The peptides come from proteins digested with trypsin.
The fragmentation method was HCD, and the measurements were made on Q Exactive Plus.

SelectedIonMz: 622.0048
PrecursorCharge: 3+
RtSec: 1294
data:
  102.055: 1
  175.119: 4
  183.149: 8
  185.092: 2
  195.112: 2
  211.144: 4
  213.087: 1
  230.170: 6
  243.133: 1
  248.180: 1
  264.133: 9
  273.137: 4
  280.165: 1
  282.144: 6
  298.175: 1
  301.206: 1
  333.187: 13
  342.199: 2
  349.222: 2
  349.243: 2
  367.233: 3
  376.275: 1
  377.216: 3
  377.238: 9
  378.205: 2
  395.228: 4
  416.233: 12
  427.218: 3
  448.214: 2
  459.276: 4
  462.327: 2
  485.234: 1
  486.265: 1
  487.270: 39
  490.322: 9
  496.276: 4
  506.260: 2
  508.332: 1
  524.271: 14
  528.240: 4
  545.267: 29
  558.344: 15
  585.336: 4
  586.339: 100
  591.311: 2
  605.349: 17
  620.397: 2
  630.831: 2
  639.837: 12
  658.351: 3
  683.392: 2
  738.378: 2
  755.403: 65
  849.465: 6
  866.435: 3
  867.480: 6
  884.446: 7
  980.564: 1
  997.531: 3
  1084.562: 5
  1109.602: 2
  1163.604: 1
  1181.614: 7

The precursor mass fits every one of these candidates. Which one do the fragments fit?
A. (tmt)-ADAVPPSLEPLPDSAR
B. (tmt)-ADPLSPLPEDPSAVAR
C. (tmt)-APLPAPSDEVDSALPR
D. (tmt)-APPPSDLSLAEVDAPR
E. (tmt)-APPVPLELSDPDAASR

Pick A, (tmt)-ADAVPPSLEPLPDSAR.

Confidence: firm
What each peak is:
m/z 586.339: b4
m/z 755.403: y7
m/z 487.270: b3
m/z 545.267: y5
m/z 558.344: a4
m/z 524.271: int PPSLE
m/z 333.187: y3
m/z 639.837: y12++
m/z 416.233: b2
m/z 264.133: y5-H2O++
m/z 183.149: int PL-CO
m/z 884.446: y8
m/z 1181.614: y11
m/z 230.170: whole tag
m/z 849.465: b7-H2O
m/z 282.144: int PPS
m/z 867.480: b7
m/z 1084.562: y10
m/z 528.240: y5-NH3
m/z 211.144: int PL
m/z 395.228: int PPSL
m/z 175.119: y1
m/z 273.137: y5++
m/z 459.276: a3
m/z 658.351: y6
m/z 427.218: int PSLE
m/z 997.531: y9
m/z 866.435: y8-H2O
m/z 1109.602: b9
m/z 738.378: y7-NH3
m/z 185.092: int PS
m/z 448.214: y4
m/z 591.311: y11++
m/z 683.392: b5
m/z 195.112: int PP
m/z 378.205: y7++
m/z 630.831: y12-H2O++
m/z 280.165: int PSL-H2O
m/z 243.133: int LE
m/z 213.087: int PD
m/z 980.564: b8
m/z 298.175: int PSL
m/z 301.206: b1
m/z 1163.604: y11-H2O
m/z 102.055: imm E